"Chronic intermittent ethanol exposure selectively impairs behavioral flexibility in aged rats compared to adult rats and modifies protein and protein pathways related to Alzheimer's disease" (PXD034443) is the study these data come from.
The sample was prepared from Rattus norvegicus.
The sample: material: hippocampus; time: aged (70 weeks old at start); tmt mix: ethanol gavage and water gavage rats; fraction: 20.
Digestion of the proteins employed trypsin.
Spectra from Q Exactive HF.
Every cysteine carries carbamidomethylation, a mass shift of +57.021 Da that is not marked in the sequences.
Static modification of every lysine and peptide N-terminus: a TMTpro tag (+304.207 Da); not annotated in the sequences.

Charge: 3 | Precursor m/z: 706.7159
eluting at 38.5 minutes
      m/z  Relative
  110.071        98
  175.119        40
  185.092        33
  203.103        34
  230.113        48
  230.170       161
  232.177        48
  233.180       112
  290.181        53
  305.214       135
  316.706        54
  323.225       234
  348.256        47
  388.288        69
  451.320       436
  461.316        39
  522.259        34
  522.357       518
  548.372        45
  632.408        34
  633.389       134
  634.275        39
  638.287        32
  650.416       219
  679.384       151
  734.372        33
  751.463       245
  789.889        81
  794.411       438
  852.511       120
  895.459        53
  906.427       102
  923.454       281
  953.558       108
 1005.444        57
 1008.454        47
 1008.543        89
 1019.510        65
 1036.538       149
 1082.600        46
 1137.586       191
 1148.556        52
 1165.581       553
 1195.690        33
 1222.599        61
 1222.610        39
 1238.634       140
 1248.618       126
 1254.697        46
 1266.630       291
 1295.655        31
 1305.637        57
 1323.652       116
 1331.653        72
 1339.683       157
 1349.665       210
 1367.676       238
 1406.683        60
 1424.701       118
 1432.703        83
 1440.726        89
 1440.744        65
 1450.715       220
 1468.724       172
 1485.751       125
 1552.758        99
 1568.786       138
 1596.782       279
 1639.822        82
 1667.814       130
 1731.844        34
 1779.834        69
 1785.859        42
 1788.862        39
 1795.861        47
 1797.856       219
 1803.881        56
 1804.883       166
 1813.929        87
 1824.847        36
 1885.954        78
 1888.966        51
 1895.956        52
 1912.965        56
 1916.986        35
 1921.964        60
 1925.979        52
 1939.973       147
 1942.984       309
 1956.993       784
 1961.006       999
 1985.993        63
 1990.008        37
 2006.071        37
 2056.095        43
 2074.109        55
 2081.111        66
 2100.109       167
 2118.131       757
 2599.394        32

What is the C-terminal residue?
It is lysine (K).

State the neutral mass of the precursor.
That works out to 2117.126 Da: (m/z − 1.00728) × 3.

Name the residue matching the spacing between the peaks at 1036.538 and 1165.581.
Observed 129.043, residue mass 129.043, matched to glutamate (E).

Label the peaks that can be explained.
451.32 y(1), 522.36 y(2), 650.42 y(3), 751.46 y(4), 852.51 y(5), 953.56 y(6), 1082.60 y(7), 1195.69 y(8), 461.32 b(1), 679.38 b(2), 794.41 b(3), 923.45 b(4), 1036.54 b(5), 1165.58 b(6), 1266.63 b(7), 1367.68 b(8), 1468.72 b(9), 1596.78 b(10), 1667.81 b(11), 632.41 y(3)-H2O, 633.39 y(3)-NH3, 1639.82 y(11)-H2O, 906.43 b(4)-NH3, 1019.51 b(5)-NH3, 1148.56 b(6)-NH3, 1248.62 b(7)-H2O, 1349.67 b(8)-H2O, 1450.72 b(9)-H2O, 789.89 b(10)-H2O++, 895.46 a(4), 1008.54 a(5), 1137.59 a(6), 1238.63 a(7), 1339.68 a(8), 1440.73 a(9), 1568.79 a(10), 2118.13 precursor, 185.09 internal TT-H2O, 203.10 internal TT, 230.11 internal TQ, 305.21 cleaved tag

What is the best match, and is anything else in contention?
RW(diox)DELETTTQAK, probability 90%

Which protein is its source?
Spectrin beta chain, non-erythrocytic 2 (Sptbn2, Q9QWN8), residues 1364 to 1375.

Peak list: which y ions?
y1, y2, y3, y4, y5, y6, y7 and y8.